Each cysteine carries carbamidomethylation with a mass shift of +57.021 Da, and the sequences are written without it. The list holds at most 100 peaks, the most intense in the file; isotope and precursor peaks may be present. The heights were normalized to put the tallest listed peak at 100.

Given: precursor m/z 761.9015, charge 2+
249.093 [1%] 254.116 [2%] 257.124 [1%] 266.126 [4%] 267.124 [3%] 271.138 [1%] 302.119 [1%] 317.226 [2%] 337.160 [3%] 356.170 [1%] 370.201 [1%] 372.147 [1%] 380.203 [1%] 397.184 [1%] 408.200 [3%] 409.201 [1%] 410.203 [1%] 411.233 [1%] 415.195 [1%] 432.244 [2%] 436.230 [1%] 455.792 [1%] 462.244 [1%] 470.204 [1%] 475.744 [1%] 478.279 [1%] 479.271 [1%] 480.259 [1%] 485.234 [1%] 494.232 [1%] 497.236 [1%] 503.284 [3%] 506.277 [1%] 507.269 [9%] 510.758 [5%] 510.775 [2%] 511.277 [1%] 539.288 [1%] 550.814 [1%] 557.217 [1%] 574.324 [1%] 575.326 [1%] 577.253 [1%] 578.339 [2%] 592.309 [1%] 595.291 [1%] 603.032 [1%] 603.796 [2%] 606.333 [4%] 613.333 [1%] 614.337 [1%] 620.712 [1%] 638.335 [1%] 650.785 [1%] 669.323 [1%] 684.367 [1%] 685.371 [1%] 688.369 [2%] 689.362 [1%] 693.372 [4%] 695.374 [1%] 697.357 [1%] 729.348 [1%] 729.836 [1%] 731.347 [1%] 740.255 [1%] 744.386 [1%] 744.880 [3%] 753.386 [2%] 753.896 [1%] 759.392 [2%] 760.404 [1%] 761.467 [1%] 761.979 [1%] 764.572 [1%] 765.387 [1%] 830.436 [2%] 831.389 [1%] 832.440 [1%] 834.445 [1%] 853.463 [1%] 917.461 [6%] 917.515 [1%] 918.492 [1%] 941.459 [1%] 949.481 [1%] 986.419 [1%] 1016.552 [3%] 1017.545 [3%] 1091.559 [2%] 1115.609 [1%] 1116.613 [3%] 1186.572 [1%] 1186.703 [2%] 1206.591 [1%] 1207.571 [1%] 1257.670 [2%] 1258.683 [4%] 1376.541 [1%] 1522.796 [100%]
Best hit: HQAAVVSAANAADLGK (confident)
Formula: C64H107N21O22; Monoisotopic mass: 1521.7900 Da; Precursor mass error: -1.0 ppm; Intensity explained: 71%; Bonds covered: 12 of 15; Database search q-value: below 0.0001; Source protein: SWIM zinc finger family protein (CCNA_03596, A0A0H3CC00); Protein positions: 78-93; Taxon: Caulobacter vibrioides; Order taken from the database: H1-Q2, L14-K16
Fragment annotation: 432.244 y4, 503.284 y5, 574.324 y6, 688.369 y7, 759.392 y8, 380.203 y8++, 830.436 y9, 917.461 y10, 1016.552 y11, 1115.609 y12, 1257.670 y14, 266.126 b2, 337.160 b3, 408.200 b4, 507.269 b5, 606.333 b6, 693.372 b7, 949.481 b10, 510.758 b11++, 1091.559 b12, 1206.591 b13, 603.796 b13++, 684.367 y15-H2O++, 249.093 b2-NH3, 595.291 b13-NH3++, 479.271 a5, 578.339 a6, 753.386 precursor-NH3++, 1522.796 precursor, 257.124 AAN internal, 271.138 QAA internal, 409.201 b4 13C, 410.203 b4 13C2, 575.326 y6 13C

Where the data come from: Organism(s): Caulobacter vibrioides NA1000. Sample details: strain: NA1000; medium: PYE. Enzyme: trypsin. The spectra were recorded on timsTOF Pro.